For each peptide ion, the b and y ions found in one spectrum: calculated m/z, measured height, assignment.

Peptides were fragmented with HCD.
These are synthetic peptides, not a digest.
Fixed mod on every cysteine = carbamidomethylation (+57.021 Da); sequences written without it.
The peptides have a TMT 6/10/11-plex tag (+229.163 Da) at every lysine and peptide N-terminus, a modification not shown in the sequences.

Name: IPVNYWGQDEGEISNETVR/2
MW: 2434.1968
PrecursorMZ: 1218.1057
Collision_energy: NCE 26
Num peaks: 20
175.119 8 y1
343.254 100 b1
375.235 5 y3
504.278 2 y4
539.375 9 b3
618.321 2 y5
653.418 7 b4
705.353 5 y6
816.482 8 b5
818.437 7 y7
1002.561 5 b6
1004.501 7 y9
1046.982 17 y18++
1133.543 12 y10
1187.641 3 b8
1248.570 3 y11
1302.668 7 b9
1431.711 2 b10
1433.650 6 y13
1619.730 2 y14

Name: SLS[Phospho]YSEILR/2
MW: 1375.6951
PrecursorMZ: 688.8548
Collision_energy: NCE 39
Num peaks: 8
175.119 100 y1
288.203 14 y2
317.202 39 b1
401.287 37 y3
430.286 19 b2
617.362 11 y5
780.425 14 y6
976.423 3 b6

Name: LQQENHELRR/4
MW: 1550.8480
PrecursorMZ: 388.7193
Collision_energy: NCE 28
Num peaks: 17
175.119 22 y1
222.656 57 y3++
237.473 4 y5+++
275.488 18 y6+++
287.177 9 y4++
318.502 4 y7+++
343.254 79 b1
355.706 43 y5++
412.728 100 y6++
444.304 4 y3
471.313 64 b2
477.249 91 y7++
490.262 6 b6++
541.279 45 y8++
554.783 10 b7++
599.371 17 b3
728.414 5 b4

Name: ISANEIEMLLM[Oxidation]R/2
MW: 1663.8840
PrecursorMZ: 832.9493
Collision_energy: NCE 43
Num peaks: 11
175.119 77 y1
343.254 65 b1
430.286 40 b2
501.323 24 b3
615.366 64 b4
679.363 2 y5
744.409 100 b5
857.493 39 b6
986.536 60 b7
1117.576 21 b8
1230.660 6 b9

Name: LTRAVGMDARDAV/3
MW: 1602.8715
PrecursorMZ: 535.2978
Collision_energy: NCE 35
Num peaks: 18
118.086 7 y1
189.123 3 y2
300.705 14 b3++
336.224 3 b4++
343.254 4 b1
385.758 2 b5++
414.269 2 b6++
444.302 5 b2
479.789 3 b7++
531.289 55 y5
537.302 100 b8++
572.821 9 b9++
631.320 4 y12++
646.315 9 y6
777.356 3 y7
834.377 19 y8
933.446 4 y9
1004.483 4 y10

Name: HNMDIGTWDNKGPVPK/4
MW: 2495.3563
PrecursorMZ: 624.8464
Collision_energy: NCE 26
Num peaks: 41
237.168 24 y2++
241.140 6 b2++
306.660 4 b3++
335.228 3 y4++
363.739 2 y5++
364.173 50 b4++
367.229 3 b1
376.276 10 y1
420.715 12 b5++
449.226 22 b6++
473.328 100 y2
481.272 4 b2
499.750 12 b7++
500.298 5 y9+++
533.980 3 y10+++
542.368 7 y6++
552.987 2 y11+++
572.397 3 y3
590.971 10 b11+++
599.390 25 y7++
609.979 10 b12+++
612.313 5 b3
642.330 3 b13+++
650.303 10 b9++
656.903 41 y8++
669.450 12 y4
675.352 2 b14+++
707.325 2 b10++
726.471 19 y5
727.339 27 b4
749.943 36 y9++
800.467 15 y10++
828.977 47 y11++
840.424 13 b5
885.519 7 y12++
885.953 11 b11++
897.445 10 b6
914.464 16 b12++
943.033 5 y13++
998.493 14 b7
1012.525 7 b14++

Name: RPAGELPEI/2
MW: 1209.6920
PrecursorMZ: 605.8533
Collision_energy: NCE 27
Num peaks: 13
132.102 4 y1
261.145 3 y2
358.197 74 y3
370.716 19 b5++
386.271 9 b1
427.258 32 b6++
471.281 7 y4
475.785 28 b7++
540.306 100 b8++
740.425 15 b5
825.435 5 y8
853.509 50 b6
1079.605 5 b8